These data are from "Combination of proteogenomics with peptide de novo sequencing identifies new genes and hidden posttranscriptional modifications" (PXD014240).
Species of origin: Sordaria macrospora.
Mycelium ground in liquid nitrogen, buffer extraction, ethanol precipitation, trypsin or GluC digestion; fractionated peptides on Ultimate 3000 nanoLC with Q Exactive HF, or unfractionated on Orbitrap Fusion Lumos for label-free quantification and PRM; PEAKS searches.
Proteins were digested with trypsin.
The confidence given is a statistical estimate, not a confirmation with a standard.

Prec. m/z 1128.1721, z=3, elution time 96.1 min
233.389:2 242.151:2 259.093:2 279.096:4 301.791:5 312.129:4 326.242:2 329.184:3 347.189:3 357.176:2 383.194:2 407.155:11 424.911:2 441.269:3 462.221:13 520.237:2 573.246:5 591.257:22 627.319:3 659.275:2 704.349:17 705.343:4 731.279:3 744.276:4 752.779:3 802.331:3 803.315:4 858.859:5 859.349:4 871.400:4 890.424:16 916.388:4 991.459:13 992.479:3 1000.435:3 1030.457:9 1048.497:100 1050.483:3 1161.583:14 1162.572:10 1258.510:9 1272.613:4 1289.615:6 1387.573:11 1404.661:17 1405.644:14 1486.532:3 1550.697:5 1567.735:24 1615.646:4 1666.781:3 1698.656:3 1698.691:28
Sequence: LVLN[Deamidated]GEEDEEEEGGNTVYDQLGTWIEDEAK - almost certain, 98%
Elemental formula: C144H216N34O60
Intensity explained: 78%
Peak annotations: y3 at 347.189, y4 at 462.221, y5 at 591.257, y6 at 704.349, y7 at 890.424, y8 at 991.459, y9 at 1048.497, y10 at 1161.583, y11 at 1289.615, y12 at 1404.661, y13 at 1567.735, y14 at 1666.781, b3 at 326.242, b4 at 441.269, b8 at 871.400, b9 at 1000.435, b11 at 1258.510, b12 at 1387.573, b15 at 1615.646, y3-H2O at 329.184, y5-H2O at 573.246, y11-NH3 at 1272.613, y13-NH3 at 1550.697, b16-H2O at 1698.691, int. QL at 242.151, int. EE at 259.093, int. YD at 279.096, int. DQL at 357.176, int. YDQ at 407.155, int. YDQL at 520.237